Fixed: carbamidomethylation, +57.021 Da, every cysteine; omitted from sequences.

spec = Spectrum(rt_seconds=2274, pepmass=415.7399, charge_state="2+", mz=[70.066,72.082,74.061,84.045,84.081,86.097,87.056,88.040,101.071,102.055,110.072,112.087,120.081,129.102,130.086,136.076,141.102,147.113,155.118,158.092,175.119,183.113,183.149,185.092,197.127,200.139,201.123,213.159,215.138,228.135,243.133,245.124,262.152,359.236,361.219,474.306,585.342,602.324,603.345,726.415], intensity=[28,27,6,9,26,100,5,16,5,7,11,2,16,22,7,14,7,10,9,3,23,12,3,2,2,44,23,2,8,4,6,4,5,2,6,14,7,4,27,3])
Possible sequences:
1. NIELVSR (confidence 98%)
Elemental formula: C35H63N11O12; Error: -0.6 ppm; Matched intensity: 57%; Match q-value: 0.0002; Measured neutral mass: 829.465 Da; Residues whose order the peaks leave open: N1-I2
Peak annotations: 72.082: immonium V | 84.045: immonium E-H2O | 86.097: immonium L/I | 87.056: a1 | 102.055: immonium E | 112.087: immonium R-NH3 | 158.092: y1-NH3 | 175.119: y1 | 200.139: a2 | 213.159: int. LV | 215.138: int. IE-CO | 228.135: b2 | 243.133: int. IE | 245.124: y2-NH3 | 262.152: y2 | 361.219: y3 | 474.306: y4 | 585.342: y5-H2O | 603.345: y5

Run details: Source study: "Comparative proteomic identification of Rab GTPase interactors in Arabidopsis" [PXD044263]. The sample was taken from Arabidopsis thaliana. The sample: strain: Col-0; material: roots; treatment: naphthyl acetic acid; dose: 5 µM; time: 3 days after treatment (17 days growth); medium: 0.3x Murashige and Skoog, 1% sucrose, liquid; extract: anti-GFP co-immunoprecipitation of crosslinked microsomes. Proteolysis was carried out with trypsin. The mass spectrometer used for acquisition was Q Exactive.